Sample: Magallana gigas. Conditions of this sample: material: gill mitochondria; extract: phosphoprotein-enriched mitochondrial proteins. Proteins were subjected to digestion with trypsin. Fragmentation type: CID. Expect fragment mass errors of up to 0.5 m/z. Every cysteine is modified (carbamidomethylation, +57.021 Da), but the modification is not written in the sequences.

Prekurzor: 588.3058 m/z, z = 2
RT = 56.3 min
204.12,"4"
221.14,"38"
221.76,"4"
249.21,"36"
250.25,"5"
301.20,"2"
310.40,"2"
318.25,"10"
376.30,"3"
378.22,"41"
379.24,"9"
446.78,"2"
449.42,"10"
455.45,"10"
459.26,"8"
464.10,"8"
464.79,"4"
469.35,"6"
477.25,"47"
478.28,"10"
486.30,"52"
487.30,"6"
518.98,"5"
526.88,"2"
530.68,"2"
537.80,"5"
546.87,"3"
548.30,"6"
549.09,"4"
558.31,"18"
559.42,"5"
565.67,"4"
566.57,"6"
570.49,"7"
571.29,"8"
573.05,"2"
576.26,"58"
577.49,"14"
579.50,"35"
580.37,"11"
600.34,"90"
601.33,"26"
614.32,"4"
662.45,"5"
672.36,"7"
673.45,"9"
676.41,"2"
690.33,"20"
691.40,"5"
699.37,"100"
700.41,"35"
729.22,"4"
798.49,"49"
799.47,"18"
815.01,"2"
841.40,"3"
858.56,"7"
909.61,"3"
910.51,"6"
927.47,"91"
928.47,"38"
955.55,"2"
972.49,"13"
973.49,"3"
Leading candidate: TFEVVNPANGK
Estimated probability: 0.99
Mods: none
Molecular formula: C52H82N14O17
Error: -1.0 ppm
Matched intensity: 88%
Neutral mass: 1174.597 Da
Stretches of unproven order: P7-A8, G10-K11
Identified fragments:
204.12,"4" "y2+"
221.14,"38" "a2+"
221.76,"4" "?"
249.21,"36" "b2+"
250.25,"5" "?"
301.20,"2" "?"
310.40,"2" "?"
318.25,"10" "y3+"
376.30,"3" "?"
378.22,"41" "b3+"
379.24,"9" "b3+ isotope"
446.78,"2" "?"
449.42,"10" "?"
455.45,"10" "y9-H2O++"
459.26,"8" "b4-H2O+"
464.10,"8" "?"
464.79,"4" "?"
469.35,"6" "y5-NH3+"
477.25,"47" "b4+"
478.28,"10" "b4+ isotope"
486.30,"52" "y5+"
487.30,"6" "y5+ isotope"
518.98,"5" "?"
526.88,"2" "?"
530.68,"2" "?"
537.80,"5" "y10++"
546.87,"3" "?"
548.30,"6" "a5+"
549.09,"4" "?"
558.31,"18" "b5-H2O+"
559.42,"5" "b5-H2O+ isotope"
565.67,"4" "?"
566.57,"6" "?"
570.49,"7" "?"
571.29,"8" "?"
573.05,"2" "?"
576.26,"58" "b5+"
577.49,"14" "?"
579.50,"35" "parent-H2O++"
580.37,"11" "?"
600.34,"90" "y6+"
601.33,"26" "y6+ isotope"
614.32,"4" "?"
662.45,"5" "?"
672.36,"7" "b6-H2O+"
673.45,"9" "b6-NH3+"
676.41,"2" "?"
690.33,"20" "b6+"
691.40,"5" "b6+ isotope"
699.37,"100" "y7+"
700.41,"35" "y7+ isotope"
729.22,"4" "?"
798.49,"49" "y8+"
799.47,"18" "y8+ isotope"
815.01,"2" "?"
841.40,"3" "b8-NH3+"
858.56,"7" "b8+"
909.61,"3" "?"
910.51,"6" "y9-NH3+"
927.47,"91" "y9+"
928.47,"38" "y9+ isotope"
955.55,"2" "b9-NH3+"
972.49,"13" "b9+"
973.49,"3" "b9+ isotope"